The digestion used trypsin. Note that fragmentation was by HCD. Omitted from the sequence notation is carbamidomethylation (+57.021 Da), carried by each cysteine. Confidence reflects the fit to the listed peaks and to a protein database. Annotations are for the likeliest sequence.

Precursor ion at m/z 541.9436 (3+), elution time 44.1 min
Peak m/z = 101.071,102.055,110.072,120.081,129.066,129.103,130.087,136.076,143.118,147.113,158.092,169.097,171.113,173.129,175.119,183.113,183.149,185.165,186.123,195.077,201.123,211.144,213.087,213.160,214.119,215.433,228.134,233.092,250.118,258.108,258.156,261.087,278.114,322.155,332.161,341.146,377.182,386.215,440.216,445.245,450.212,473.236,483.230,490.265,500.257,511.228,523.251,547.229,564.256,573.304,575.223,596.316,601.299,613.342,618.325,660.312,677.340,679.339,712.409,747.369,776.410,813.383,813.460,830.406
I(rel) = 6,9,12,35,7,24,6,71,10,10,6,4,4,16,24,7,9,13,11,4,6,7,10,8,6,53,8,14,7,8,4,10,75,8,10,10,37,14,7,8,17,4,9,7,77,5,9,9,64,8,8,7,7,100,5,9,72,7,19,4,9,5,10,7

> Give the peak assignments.
175.119 is y1 +R | 322.155 is y2 +M[Oxidation] | 450.212 is y3 +Q | 564.256 is y4 +N | 677.340 is y5 +L | 776.410 is y6 +V | 278.114 is b2 +YN | 377.182 is b3 +V | 490.265 is b4 +L | 618.325 is b6 +GA | 747.369 is b7 +E | 158.092 is y1-NH3 | 258.156 is y2-CH4SO | 386.215 is y3-CH4SO | 500.257 is y4-CH4SO | 547.229 is y4-NH3 | 613.342 is y5-CH4SO | 660.312 is y5-NH3 | 712.409 is y6-CH4SO | 813.460 is y7-CH4SO | 261.087 is b2-NH3 | 473.236 is b4-NH3 | 601.299 is b6-NH3 | 830.406 is b8-H2O | 250.118 is a2 | 129.066 is int(GA) | 143.118 is int(LG-CO) | 171.113 is int(LG) | 173.129 is int(TV-CO) | 183.113 is int(TV-H2O) | 185.165 is int(VL-CO) | 186.123 is int(NV-CO) | 201.123 is int(TV) | 213.160 is int(VL) | 214.119 is int(NV) | 228.134 is int(LN) | 258.108 is int(GAE) | 101.071 is immonium Q | 102.055 is immonium E | 136.076 is immonium Y

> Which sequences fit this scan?
1) YNVLGAETVLNQM[Oxidation]R | 99%

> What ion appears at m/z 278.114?
Peak at m/z 278.114, assigned b2: the first 2 residues (YN), charge 1+.

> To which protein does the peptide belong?
Heterogeneous nuclear ribonucleoprotein U-like protein 2 (HNRNPUL2, Q1KMD3, Homo sapiens), residues 481 to 494.

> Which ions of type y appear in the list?
y1, y2, y3, y4, y5 and y6.

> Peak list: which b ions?
b2, b3, b4, b6 and b7.